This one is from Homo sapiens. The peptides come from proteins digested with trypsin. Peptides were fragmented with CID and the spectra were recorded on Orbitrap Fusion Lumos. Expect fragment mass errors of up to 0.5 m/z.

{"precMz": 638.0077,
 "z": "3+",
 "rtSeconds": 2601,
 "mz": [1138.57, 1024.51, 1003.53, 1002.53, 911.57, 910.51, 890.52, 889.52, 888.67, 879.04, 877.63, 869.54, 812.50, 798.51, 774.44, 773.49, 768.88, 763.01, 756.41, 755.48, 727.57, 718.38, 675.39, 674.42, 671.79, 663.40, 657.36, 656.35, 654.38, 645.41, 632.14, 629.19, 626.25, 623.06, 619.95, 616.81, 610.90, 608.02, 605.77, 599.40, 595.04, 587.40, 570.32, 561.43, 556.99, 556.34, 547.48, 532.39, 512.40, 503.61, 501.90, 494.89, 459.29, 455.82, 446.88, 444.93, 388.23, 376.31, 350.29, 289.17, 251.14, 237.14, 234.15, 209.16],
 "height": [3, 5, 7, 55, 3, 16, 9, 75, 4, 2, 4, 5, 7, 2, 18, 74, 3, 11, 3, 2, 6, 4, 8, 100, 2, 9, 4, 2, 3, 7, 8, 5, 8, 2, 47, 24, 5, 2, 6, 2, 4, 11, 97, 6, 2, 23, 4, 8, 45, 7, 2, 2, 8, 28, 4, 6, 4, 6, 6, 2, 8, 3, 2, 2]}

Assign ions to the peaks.
289.17 y2, 388.23 y3, 459.29 y4, 587.40 y5, 674.42 y6, 773.49 y7, 910.51 y8, 455.82 y8^2+, 512.40 y9^2+, 1138.57 y10, 532.39 b3, 645.41 b4, 889.52 b6, 1002.53 b7, 619.95 b9^2+, 663.40 b10^2+, 727.57 b11^2+, 763.01 b12^2+, 812.50 b13^2+, 869.54 b14^2+, 657.36 y6-NH3, 755.48 y7-H2O, 610.90 b9-H2O^2+, 654.38 b10-H2O^2+, 632.14 precursor-H2O^3+, 675.39 y6 13C, 890.52 b6 13C, 911.57 y8 13C, 1003.53 b7 13C

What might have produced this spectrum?
- (tmt)-STNIEDLHVSQAVNR, probability 99%

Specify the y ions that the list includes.
y2, y3, y4, y5, y6, y7, y8, y9 and y10.